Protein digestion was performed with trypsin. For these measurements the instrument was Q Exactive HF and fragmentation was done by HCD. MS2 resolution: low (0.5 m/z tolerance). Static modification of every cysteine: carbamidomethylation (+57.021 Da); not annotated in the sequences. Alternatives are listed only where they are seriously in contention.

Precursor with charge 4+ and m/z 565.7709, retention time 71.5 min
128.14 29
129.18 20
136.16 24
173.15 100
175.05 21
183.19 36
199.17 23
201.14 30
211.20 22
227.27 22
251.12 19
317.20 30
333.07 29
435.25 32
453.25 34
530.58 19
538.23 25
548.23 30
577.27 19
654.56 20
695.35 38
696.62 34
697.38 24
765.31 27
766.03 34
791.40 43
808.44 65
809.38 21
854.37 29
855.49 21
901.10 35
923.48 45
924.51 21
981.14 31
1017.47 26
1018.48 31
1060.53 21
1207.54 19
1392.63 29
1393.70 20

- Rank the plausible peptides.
  VTVCGDVHGQFHDLMELFR
Match probability: 0.99

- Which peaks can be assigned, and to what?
  - 173.15: a(2)
- 175.05: y(1)
- 201.14: b(2)
- 435.25: y(3)
- 654.56: y(16)^3+
- 695.35: y(5)
- 765.31: y(12)^2+
- 791.40: y(6)-NH3
- 808.44: y(6)
- 809.38: y(6) isotope
- 901.10: y(15)^2+
- 923.48: y(7)
- 924.51: y(7) isotope
- 981.14: y(16)^2+
- 1060.53: y(8)
- 1207.54: y(9)
- 1392.63: y(11)
- 1393.70: y(11) isotope

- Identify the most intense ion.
  mz=173.15; ion=a(2); description=the first 2 residues (VT), charge 1+, minus CO

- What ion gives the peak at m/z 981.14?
  The ion y(16)^2+ gives the peak at m/z 981.14; it corresponds to the last 16 residues (CGDVHGQFHDLMELFR), charge 2+.

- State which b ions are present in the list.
  b2.